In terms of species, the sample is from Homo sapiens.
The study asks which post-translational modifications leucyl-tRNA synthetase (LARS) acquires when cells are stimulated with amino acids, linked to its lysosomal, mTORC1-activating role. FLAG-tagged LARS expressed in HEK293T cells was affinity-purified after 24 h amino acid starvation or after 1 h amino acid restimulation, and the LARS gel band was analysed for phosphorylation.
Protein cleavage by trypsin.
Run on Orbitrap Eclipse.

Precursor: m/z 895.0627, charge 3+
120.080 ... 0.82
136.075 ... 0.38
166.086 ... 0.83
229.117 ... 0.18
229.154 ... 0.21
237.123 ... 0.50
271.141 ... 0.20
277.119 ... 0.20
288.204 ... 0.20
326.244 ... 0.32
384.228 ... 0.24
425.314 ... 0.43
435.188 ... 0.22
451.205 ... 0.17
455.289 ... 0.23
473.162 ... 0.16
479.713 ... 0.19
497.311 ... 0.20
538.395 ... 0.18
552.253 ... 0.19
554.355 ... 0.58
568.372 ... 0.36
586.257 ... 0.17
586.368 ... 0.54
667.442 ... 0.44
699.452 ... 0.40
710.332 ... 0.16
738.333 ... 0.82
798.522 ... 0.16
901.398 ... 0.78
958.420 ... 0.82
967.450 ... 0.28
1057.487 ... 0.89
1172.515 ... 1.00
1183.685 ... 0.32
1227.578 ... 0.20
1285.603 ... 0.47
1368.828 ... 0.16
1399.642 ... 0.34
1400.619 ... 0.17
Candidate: HAQGGTWYGVDINNEDIADNFEAF
ID confidence: fairly confident, 90%
Modifications: none
Formula: C119H163N31O41
Calculated mass: 2682.1623 Da
Error: +1.5 ppm
Intensity explained: 59%
Bonds covered: 11 of 23
Protein's organism: Homo sapiens
Assigned peaks: 1172.515 is b11+, 1057.487 is b10+, 166.086 is y1+, 738.333 is b7+, 958.420 is b9+, 120.080 is Imm-F, 901.398 is b8+, 237.123 is y2+, 1285.603 is b12+, 136.075 is Imm-Y, 1399.642 is b13+, 435.188 is internal-YGVD, 277.119 is internal-FE, 479.713 is b9++, 552.253 is b6+, 229.117 is internal-DI, 451.205 is b5+, 473.162 is internal-NNED